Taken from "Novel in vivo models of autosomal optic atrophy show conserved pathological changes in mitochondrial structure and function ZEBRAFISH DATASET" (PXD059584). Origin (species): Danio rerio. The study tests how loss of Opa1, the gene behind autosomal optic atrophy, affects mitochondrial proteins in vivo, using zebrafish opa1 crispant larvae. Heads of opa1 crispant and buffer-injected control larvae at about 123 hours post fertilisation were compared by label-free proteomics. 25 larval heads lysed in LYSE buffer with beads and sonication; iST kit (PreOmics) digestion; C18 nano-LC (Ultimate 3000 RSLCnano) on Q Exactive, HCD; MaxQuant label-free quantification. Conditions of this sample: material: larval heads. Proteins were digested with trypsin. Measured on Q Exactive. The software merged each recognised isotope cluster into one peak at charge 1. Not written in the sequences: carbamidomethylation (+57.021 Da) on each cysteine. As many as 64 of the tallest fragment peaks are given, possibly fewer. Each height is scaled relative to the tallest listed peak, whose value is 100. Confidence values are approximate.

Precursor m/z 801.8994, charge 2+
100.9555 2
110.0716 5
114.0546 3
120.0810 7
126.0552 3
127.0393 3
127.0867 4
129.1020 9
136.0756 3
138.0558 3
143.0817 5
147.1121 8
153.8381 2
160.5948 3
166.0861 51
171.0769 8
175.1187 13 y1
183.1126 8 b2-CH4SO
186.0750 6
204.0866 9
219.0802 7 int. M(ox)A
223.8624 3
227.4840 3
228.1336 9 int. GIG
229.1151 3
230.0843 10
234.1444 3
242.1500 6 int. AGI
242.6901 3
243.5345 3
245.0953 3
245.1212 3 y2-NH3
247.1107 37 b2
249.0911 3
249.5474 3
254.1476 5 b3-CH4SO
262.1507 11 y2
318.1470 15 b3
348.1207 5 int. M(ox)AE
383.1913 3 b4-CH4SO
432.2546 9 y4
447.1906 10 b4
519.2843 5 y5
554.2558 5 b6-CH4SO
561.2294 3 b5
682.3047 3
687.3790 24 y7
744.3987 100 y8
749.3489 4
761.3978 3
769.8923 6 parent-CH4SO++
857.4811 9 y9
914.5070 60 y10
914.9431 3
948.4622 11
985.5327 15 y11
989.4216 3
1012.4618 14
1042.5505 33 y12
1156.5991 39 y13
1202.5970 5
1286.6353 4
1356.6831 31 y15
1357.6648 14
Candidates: {"VM(ox)AENGAGIGPASGISR": "99%"}
Modifications: oxidation on M2; Matched intensity: 67%; Bond coverage: 13 of 16; Organism: Danio rerio; Precursor neutral mass: 1601.784 Da